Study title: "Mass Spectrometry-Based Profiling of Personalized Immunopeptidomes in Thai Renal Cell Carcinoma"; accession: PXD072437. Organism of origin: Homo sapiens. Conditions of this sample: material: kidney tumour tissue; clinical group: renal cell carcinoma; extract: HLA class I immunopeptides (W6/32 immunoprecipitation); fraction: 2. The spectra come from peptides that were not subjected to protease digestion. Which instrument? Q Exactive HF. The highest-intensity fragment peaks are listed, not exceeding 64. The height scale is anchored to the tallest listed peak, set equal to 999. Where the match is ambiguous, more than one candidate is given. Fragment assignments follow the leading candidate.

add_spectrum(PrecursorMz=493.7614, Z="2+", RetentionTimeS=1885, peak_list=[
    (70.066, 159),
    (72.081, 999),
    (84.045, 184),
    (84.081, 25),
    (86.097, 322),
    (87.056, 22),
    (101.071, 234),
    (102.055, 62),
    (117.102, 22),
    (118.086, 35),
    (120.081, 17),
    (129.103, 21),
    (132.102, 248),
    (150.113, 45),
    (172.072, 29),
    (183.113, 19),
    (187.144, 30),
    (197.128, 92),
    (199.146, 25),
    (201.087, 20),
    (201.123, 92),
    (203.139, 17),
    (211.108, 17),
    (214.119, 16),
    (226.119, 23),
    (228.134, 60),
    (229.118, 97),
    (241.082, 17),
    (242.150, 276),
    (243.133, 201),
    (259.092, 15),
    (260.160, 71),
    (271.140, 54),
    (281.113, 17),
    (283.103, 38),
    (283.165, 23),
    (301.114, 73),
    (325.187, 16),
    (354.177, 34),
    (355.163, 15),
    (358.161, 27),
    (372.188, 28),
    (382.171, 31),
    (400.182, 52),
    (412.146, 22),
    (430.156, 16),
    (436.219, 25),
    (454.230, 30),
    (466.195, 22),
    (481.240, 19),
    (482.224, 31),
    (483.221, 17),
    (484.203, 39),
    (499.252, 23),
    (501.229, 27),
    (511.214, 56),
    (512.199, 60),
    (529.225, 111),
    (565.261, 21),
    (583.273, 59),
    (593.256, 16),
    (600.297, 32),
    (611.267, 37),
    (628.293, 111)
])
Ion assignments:
y1 132.10
y2 260.16
b2 229.12
b3 358.16
b5 529.23
b6 628.29
y2-H2O 242.15
y2-NH3 243.13
b2-H2O 211.11
b5-H2O 511.21
b5-NH3 512.20
b6-NH3 611.27
a2 201.12
a5 501.23
a6 600.30
int. GN 172.07
int. VV 199.15
int. NV 214.12
int. VQ 228.13
int. EE-H2O 241.08
int. EE 259.09
int. GNV 271.14
int. EGN-H2O 283.10
int. EGN 301.11
int. EGNV 400.18
int. EEGN 430.16
V immonium 72.08
E-H2O immonium 84.05
L/I immonium 86.10
N immonium 87.06
Q immonium 101.07
E immonium 102.06
Leading candidate: VEEGNVVQL [0.80] or AEGAAEVVQI [0.15]
More than one peptide fits the precursor and some of the fragments.
Observed mass: 985.508 Da